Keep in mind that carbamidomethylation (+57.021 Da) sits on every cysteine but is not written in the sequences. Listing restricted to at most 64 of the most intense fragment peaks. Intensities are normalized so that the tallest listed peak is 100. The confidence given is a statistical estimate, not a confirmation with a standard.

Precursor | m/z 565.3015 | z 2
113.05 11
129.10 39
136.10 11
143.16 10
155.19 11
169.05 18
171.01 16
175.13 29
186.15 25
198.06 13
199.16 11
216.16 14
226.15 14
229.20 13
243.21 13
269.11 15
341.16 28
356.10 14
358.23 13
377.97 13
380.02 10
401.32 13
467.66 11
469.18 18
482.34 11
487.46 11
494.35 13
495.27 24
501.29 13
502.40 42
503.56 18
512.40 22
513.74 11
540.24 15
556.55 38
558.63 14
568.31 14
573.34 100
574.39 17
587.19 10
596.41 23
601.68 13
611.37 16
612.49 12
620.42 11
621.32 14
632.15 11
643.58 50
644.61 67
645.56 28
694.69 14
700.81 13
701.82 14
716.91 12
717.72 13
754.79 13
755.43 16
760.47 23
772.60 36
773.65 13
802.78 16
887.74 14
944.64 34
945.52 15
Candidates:
1. ANGDQAATLIR [0.99]
Mods: none | Mass error: -0.3 ppm | Intensity explained: 50% | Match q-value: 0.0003 | Neutral mass: 1128.588 Da | Order not fixed by the main ion series: A1-N2
Identified fragments:
ion	m/z
y5	573.34
y6	644.61
y4	502.40
parent-H2O²⁺	556.55
y7	772.60
y9	944.64
y1	175.13
y6 M+1	645.56
b4-NH3	341.16
b2	186.15
b5-NH3	469.18
y4 M+1	503.56
b2-NH3	169.05
y5 M+1	574.39
b7-NH3	611.37
b6-NH3	540.24
y9 M+1	945.52
b3-NH3	226.15
y8	887.74
y3	401.32
y7 M+1	773.65
b4	358.23
b3	243.21

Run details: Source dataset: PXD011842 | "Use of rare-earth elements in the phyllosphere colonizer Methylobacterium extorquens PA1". Sample source (organism): Methylorubrum extorquens PA1. Sample details: strain: PA1; material: bacterial cells. enzyme=trypsin. Acquired on Orbitrap Fusion with HCD. Fragment tolerance: 0.5 m/z.